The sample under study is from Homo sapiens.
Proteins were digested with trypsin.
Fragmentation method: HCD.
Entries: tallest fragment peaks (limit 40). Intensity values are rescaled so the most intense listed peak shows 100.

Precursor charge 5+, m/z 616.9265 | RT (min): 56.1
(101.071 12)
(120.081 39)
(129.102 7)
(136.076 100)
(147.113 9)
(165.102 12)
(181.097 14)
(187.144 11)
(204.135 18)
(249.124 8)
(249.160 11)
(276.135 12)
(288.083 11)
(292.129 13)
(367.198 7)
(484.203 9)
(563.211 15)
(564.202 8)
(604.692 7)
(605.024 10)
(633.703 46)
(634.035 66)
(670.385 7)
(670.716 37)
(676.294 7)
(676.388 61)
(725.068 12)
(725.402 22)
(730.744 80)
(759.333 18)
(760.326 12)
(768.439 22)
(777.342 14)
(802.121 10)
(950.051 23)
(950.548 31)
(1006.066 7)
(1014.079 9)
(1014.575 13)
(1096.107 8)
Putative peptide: FQDGDLTLYQ[+0.9840]SNTILRHLGRTLGLYGK
Assignment confidence: possible, 50%
Could also be: FQDGDLTLYQSN[+0.9840]TILRHLGRTLGLYGK, unlikely, 35%; FQDGDLTLYQSNTILRHLGRTLGLYGK selected as M+1, unlikely, 5%
Source protein: Glutathione S-transferase P (GSTP1, P09211) | Location: 56-82 | Protein's organism: Homo sapiens
Matched peaks (best match):
* 136.076 = immonium Y
* 634.035 = y17+++ 13C
* 633.703 = y17+++
* 120.081 = immonium F
* 950.548 = y17++ 13C
* 950.051 = y17++
* 204.135 = y2
* 759.333 = b7-H2O
* 563.211 = b5
* 777.342 = b7
* 1014.575 = y18++
* 101.071 = immonium Q
* 276.135 = b2
* 288.083 = DGD internal
* 605.024 = y16+++ 13C
* 147.113 = y1
* 1096.107 = y19++
* 129.102 = y1-H2O
* 604.692 = y16+++
* 367.198 = y3
* 1006.066 = y18-NH3++
* 676.294 = b6